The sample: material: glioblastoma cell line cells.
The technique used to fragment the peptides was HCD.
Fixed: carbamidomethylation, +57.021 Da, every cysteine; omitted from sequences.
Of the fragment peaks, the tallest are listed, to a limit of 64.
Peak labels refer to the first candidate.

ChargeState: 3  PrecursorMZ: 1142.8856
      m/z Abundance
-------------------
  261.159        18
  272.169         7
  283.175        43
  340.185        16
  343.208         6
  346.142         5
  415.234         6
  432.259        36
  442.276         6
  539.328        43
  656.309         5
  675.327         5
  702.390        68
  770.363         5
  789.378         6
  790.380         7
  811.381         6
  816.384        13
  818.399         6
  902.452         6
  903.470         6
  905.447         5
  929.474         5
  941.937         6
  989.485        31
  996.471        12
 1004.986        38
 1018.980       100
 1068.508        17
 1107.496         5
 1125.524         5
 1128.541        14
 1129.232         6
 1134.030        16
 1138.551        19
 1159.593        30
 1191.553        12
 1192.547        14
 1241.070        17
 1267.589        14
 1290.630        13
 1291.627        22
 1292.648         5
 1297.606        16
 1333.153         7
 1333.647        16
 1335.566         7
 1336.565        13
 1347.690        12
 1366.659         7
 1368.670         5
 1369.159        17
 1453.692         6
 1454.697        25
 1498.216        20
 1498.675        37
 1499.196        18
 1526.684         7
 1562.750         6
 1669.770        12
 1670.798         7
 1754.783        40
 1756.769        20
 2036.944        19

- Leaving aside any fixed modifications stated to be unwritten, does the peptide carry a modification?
  Yes, it carries carbamylation on the N-terminus.

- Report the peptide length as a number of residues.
  A total of 31 residues.

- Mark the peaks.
  442.276: y4
539.328: y5
702.390: y6
1138.551: y10
1267.589: y11
1366.659: y12
1526.684: y13
1754.783: y15
941.937: y16 2+
2036.944: y18
1018.980: y18 2+
1068.508: y19 2+
1134.030: y20 2+
1191.553: y21 2+
1241.070: y22 2+
1297.606: y23 2+
1333.153: y24 2+
1368.670: y25 2+
1454.697: y27 2+
1498.216: y28 2+
432.259: b3
1291.627: b12
675.327: y12-NH3 2+
1125.524: y20-NH3 2+
415.234: b3-NH3
816.384: b8-NH3
929.474: b9-NH3
283.175: int(PGK)
346.142: int(VDM)
1333.647: y24 2+ M+1

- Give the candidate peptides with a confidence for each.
  [Carbamyl]-FLKSGDAAIVDMVPGKPMCVESFSDYPPLGR (prob. 95%)

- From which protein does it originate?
  Elongation factor 1-alpha 1 (EEF1A1, P68104), residues 393 to 423; number of other genes with the same peptide: 1.

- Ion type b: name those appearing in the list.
  b3 and b12.

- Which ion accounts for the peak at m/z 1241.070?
  m/z 1241.070 is identified as y22 2+, representing the last 22 residues (VDMVPGKPMCVESFSDYPPLGR), charge 2+.